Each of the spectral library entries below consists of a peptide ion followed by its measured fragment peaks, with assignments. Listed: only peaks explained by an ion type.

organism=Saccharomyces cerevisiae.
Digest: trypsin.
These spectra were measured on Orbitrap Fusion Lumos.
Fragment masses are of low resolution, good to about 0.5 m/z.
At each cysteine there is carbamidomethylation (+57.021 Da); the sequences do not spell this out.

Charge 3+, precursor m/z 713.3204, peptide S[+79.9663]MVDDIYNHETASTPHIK
<pre>
147.08   23.0 <y1>
201.12   46.9 <b2-98>
260.23   18.8 <y2>
300.18   61.3 <b3-98>
398.18   20.5 <b3>
415.21   25.2 <b4-98>
494.32   57.6 <y4>
495.39   21.6 <y4 13C>
530.19   27.7 <b5-98>
560.66   21.2 <y10^2>
595.28   17.3 <y5>
618.00   25.9 <y11^2>
680.65   27.9 <parent-98^3>
682.40   16.8 <y6>
699.51   31.5 <y12^2>
755.79   16.9 <y13^2>
813.62   26.3 <y14^2>
854.42   48.8 <y8>
855.50   19.2 <y8 13C>
871.13   100.0 <y15^2>
920.47   32.7 <y16^2 or b8-98>
983.41   39.2 <y9>
1120.58   17.4 <y10>
</pre>
Estimated confidence: very high, 99%

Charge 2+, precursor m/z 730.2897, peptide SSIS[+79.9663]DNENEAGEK
<pre>
129.14   42.7 <y1-18>
147.02   100.0 <y1 or a2>
175.04   20.6 <b2>
270.13   19.9 <b3-18>
333.19   53.1 <y3>
404.21   62.2 <y4>
533.30   24.7 <y5>
647.28   26.7 <y6>
680.92   82.9 <parent-98^2>
721.53   24.1 <parent-18^2>
776.39   33.5 <y7>
890.31   20.3 <y8>
1074.53   25.9 <y10-98>
</pre>
Estimated confidence: high, 85%
Competing matches: SS[+79.9663]ISDNENEAGEK (very low, 10%)

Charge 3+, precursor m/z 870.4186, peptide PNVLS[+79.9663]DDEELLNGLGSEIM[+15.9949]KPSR
<pre>
212.16   100.0 <b2>
283.16   33.0 <a3>
359.28   67.5 <y3>
487.30   43.6 <y4>
652.74   27.2 <y12^2>
747.63   39.6 <y6>
800.22   34.2 <y21^3>
821.53   40.8 <b7 or y15-18^2>
895.30   32.0 <y16^2>
950.32   29.2 <b8>
963.30   27.8 <y8>
1020.46   49.4 <y9>
1021.54   40.7 <y9 13C>
1079.48   31.1 <b9>
1126.43   31.0 <b20^2>
1133.72   39.9 <y10>
1207.64   27.8 <b11-98 or y22-98^2>
1305.63   40.8 <b11>
</pre>
Estimated confidence: very high, 99%

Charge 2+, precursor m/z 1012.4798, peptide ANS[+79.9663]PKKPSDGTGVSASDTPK
<pre>
129.16   65.1 <y1-18>
244.23   44.8 <y2>
255.14   44.0 <b3-98>
345.04   61.0 <y3>
547.20   47.9 <y5>
608.24   55.0 <b6-98>
690.31   34.1 <b15-98^2>
705.32   68.8 <y7 or b7-98>
706.29   87.3 <b6>
724.08   42.1 <y15^2>
861.39   35.1 <y9>
963.64   64.3 <parent-98^2>
1300.61   37.2 <y14-18>
1318.78   100.0 <y14>
</pre>
Estimated confidence: very high, 98%